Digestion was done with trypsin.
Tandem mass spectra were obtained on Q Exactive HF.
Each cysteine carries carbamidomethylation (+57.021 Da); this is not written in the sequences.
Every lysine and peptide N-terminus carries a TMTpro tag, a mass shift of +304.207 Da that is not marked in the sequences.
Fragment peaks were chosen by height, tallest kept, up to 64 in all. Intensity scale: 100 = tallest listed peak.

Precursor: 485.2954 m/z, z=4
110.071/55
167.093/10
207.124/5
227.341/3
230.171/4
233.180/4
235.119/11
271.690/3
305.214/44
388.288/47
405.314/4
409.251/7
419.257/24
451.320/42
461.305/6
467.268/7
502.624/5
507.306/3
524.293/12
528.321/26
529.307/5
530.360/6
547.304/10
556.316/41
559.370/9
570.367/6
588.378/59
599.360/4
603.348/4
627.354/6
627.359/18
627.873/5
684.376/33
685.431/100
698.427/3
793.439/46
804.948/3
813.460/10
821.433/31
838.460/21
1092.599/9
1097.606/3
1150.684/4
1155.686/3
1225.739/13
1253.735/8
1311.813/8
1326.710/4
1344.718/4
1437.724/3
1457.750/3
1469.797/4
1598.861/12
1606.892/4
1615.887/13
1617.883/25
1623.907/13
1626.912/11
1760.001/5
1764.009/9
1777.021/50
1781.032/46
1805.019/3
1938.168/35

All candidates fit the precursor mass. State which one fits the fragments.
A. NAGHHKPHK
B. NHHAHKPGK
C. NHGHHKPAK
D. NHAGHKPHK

D fits best. b and y ions matched to peaks: 10 for A, 4 for B, 4 for C and 12 for D.

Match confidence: 99%
Assigned peaks: 451.320: y1 | 588.378: y2 | 685.431: y3 | 559.370: y4++ | 1311.813: y6 | 507.306: y8+++ | 419.257: b1 | 556.316: b2 | 627.354: b3 | 684.376: b4 | 821.433: b5 | 1253.735: b6 | 570.367: y2-H2O | 528.321: a2 | 599.360: a3 | 793.439: a5 | 1225.739: a6 | 1938.168: prec | 207.124: internal PH-CO | 235.119: internal PH | 530.360: internal KP | 698.427: internal AGHK | 110.071: imm(H) | 305.214: whole tag